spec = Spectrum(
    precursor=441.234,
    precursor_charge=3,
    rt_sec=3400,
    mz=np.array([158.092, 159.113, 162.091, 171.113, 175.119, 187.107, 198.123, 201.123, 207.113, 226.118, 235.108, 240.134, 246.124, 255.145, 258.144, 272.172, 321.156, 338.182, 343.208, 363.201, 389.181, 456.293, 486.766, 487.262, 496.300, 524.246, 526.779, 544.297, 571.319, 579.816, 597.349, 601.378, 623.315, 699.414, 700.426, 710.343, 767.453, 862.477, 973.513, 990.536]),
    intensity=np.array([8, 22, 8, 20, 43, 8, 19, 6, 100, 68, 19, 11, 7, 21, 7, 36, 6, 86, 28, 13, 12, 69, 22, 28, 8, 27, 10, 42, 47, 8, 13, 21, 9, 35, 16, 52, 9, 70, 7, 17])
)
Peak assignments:
175.119 → y1 +R
272.172 → y2 +P
343.208 → y3 +A
456.293 → y4 +L
571.319 → y5 +D
699.414 → y6 +K
862.477 → y7 +Y
990.536 → y8 +Q
544.297 → y9++ +P
363.201 → y9+++
579.816 → y10++ +A
235.108 → b2 +YA
158.092 → y1-NH3
255.145 → y2-NH3
973.513 → y8-NH3
486.766 → y8-H2O++
487.262 → y8-NH3++
207.113 → a2
198.123 → PQ-CO internal
226.118 → PQ internal
389.181 → PQY internal
Candidate peptides:
- YAPQYKDLAPR | 0.99
Matched intensity: 67%
Backbone bonds with an ion: 10 of 10
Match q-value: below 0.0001
Protein: Succinate dehydrogenase flavoprotein subunit (sdhA, Q5LXE8)
Protein positions: 280-290
Species: Ruegeria pomeroyi
Probable co-eluting peptide: GISVADYR, charge 2, m/z 440.73; its peaks: b2 171.113, b3 258.144, y2 338.182, y4 524.246, y5 623.315, y6 710.343

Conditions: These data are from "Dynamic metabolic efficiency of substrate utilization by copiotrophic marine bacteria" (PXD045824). The study's record names Alteromonas macleodii and Ruegeria pomeroyi DSS-3. enzyme=trypsin. Measured on Orbitrap Fusion.